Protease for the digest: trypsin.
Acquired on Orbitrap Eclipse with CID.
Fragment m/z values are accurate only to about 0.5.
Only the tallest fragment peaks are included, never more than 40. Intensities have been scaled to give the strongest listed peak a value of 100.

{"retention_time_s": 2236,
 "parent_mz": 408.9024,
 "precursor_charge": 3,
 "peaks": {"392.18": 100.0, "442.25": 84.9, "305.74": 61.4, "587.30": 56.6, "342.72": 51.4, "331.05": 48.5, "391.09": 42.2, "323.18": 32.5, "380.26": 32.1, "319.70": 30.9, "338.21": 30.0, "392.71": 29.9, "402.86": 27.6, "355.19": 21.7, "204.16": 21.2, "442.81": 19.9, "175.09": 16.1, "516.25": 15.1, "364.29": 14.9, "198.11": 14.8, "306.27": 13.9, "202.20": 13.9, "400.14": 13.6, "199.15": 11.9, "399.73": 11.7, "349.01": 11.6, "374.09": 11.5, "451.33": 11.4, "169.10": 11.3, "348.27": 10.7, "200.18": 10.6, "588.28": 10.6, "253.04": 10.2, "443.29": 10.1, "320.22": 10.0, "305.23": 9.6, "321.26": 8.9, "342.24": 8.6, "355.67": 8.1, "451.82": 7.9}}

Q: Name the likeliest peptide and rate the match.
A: (+304.21)-HPVAFGHR (prob. 90%)

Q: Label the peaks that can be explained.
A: 175.09: y1; 319.70: b3++; 355.19: b4++; 392.18: y7++; 442.25: b1; 516.25: y4; 587.30: y5; 588.28: y5 isotope

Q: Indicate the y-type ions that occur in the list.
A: y1, y4, y5 and y7.